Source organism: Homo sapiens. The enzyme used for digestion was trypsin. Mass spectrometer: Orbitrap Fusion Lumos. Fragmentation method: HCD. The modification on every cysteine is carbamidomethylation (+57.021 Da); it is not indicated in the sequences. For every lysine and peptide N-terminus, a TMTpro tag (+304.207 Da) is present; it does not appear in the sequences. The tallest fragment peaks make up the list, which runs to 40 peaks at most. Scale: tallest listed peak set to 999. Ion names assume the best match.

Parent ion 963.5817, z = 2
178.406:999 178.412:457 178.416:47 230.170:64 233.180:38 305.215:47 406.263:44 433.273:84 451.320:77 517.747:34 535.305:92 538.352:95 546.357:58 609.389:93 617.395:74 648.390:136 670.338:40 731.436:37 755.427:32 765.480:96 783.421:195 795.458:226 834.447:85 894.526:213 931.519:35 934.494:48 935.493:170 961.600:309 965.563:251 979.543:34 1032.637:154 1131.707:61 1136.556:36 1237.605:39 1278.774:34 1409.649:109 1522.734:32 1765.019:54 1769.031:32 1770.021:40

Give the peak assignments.
305.215 = tag ion, 406.263 = b_1, 451.320 = y_1, 535.305 = b_2, 538.352 = y_2, 609.389 = y_3, 648.390 = b_3, 765.480 = y_5, 795.458 = b_4, 894.526 = b_5, 961.600 = y_7, 965.563 = b_6, 1032.637 = y_8, 1131.707 = y_9, 1278.774 = y_10

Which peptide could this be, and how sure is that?
TELFVAPVGVASK, probability 0.99

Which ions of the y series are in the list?
y1, y2, y3, y5, y7, y8, y9 and y10.

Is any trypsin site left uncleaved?
Zero.

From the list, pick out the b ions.
b1, b2, b3, b4, b5 and b6.

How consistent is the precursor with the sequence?
The error is +0.3 ppm relative to the theoretical m/z of 963.5814.